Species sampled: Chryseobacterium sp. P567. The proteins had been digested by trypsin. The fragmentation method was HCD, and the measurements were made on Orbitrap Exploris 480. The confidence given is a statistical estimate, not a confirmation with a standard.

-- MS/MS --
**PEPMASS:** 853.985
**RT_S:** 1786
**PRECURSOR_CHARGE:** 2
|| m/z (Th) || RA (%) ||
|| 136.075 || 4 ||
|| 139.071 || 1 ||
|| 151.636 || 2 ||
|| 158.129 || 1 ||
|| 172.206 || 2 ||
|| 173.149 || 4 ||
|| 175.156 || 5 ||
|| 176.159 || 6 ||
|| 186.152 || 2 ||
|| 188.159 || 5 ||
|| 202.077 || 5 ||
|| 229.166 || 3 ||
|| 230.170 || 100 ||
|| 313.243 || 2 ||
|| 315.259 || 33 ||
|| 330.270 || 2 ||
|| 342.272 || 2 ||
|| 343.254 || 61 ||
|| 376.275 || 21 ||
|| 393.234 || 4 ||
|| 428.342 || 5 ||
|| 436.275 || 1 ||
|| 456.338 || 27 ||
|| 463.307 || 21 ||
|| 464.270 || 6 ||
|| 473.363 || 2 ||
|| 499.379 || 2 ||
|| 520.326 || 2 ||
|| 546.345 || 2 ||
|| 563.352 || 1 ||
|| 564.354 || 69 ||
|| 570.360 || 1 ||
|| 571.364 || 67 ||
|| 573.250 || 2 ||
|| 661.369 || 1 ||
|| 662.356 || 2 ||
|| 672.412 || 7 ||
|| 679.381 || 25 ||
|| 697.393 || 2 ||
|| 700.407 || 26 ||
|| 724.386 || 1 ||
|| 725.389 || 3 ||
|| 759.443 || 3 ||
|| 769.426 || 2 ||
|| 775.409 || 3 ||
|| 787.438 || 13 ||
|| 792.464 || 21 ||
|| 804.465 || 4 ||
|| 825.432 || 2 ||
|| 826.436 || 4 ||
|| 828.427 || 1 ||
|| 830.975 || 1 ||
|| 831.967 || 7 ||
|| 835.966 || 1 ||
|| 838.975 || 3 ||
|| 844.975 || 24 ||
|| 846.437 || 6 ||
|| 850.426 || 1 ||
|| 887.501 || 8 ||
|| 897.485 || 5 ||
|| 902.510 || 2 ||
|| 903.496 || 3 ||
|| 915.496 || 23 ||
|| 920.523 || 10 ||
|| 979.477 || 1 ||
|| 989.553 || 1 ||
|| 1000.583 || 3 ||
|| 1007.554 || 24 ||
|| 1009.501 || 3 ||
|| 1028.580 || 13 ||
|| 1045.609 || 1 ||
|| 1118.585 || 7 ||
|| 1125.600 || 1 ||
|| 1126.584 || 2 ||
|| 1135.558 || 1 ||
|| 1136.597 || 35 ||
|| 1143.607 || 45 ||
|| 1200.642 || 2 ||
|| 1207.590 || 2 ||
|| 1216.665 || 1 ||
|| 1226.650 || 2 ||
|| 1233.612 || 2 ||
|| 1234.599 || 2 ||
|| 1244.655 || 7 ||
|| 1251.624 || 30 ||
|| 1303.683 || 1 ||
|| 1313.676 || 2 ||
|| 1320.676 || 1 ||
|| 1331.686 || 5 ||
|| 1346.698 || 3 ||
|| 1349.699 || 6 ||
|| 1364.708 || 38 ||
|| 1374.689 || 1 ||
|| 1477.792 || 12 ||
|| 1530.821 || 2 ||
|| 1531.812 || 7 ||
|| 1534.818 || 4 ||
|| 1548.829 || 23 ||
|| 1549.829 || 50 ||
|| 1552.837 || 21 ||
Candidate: (tmt)-IIDESQLDTSK(tmt), confident
Modified residues: a TMT 6/10/11-plex tag on the N-terminus and a TMT 6/10/11-plex tag on K11
Explained intensity: 77%
Bonds covered: 10 of 10
Peak labels: y1 at 376.28 | y2 at 463.31 | y3 at 564.35 | y4 at 679.38 | y5 at 792.46 | y6 at 920.52 | y7 at 1007.55 | y8 at 1136.60 | y9 at 1251.62 | y10 at 1364.71 | b1 at 343.25 | b2 at 456.34 | b3 at 571.36 | b4 at 700.41 | b5 at 787.44 | b6 at 915.50 | b7 at 1028.58 | b8 at 1143.61 | b9 at 1244.66 | b10 at 1331.69 | y3-H2O at 546.35 | y4-H2O at 661.37 | y4-NH3 at 662.36 | y6-H2O at 902.51 | y6-NH3 at 903.50 | y7-H2O at 989.55 | y8-H2O at 1118.59 | y9-H2O at 1233.61 | y9-NH3 at 1234.60 | y10-H2O at 1346.70 | b5-H2O at 769.43 | b6-H2O at 897.49 | b8-H2O at 1125.60 | b8-NH3 at 1126.58 | b9-H2O at 1226.65 | b10-H2O at 1313.68 | a1 at 315.26 | a2 at 428.34 | a4 at 672.41 | a5 at 759.44 | a6 at 887.50 | a7 at 1000.58 | a9 at 1216.67 | a10 at 1303.68 | prec-H2O²⁺ at 844.98 | cleaved tag at 230.17